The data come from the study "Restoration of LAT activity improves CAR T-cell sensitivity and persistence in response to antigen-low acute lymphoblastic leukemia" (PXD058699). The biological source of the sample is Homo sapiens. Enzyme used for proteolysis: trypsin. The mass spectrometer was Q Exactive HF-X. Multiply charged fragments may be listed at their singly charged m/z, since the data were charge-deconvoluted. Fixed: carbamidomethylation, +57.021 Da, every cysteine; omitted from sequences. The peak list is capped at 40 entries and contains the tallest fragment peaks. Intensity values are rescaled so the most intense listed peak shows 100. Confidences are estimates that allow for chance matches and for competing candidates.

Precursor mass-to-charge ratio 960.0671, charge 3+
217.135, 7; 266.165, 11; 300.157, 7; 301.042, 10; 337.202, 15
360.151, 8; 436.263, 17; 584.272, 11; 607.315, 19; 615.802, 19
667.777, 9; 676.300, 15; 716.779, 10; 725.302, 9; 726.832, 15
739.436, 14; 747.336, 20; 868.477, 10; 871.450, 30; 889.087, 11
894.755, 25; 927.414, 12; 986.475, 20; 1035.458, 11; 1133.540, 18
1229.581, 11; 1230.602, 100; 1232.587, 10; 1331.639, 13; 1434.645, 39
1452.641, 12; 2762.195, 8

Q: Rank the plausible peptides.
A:
1) R[+6.0201]DSLEK[+4.0251]ES[+79.9663]S[+79.9663]DDDTPFDGSNYLADK[+4.0251] - almost certain, 99%

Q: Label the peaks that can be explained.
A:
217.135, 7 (y4-NH3 2+); 266.165, 11 (y2); 300.157, 7 (int. LAD); 301.042, 10 (?); 337.202, 15 (y3)
360.151, 8 (?); 436.263, 17 (?); 584.272, 11 (?); 607.315, 19 (b5); 615.802, 19 (y11 2+)
667.777, 9 (b11-H3PO4 2+); 676.300, 15 (?); 716.779, 10 (?); 725.302, 9 (b12-H3PO4 2+); 726.832, 15 (?)
739.436, 14 (b6); 747.336, 20 (?); 868.477, 10 (b7); 871.450, 30 (y8); 889.087, 11 (?)
894.755, 25 (?); 927.414, 12 (prec-H3PO4 3+); 986.475, 20 (y9); 1035.458, 11 (?); 1133.540, 18 (y10)
1229.581, 11 (?); 1230.602, 100 (y11); 1232.587, 10 (?); 1331.639, 13 (y12); 1434.645, 39 (?)
1452.641, 12 (?); 2762.195, 8 (?)

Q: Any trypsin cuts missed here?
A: None were missed.

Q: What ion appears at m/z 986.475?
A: The identity of the m/z 986.475 peak is y9: the last 9 residues (DGSNYLADK), charge 1+.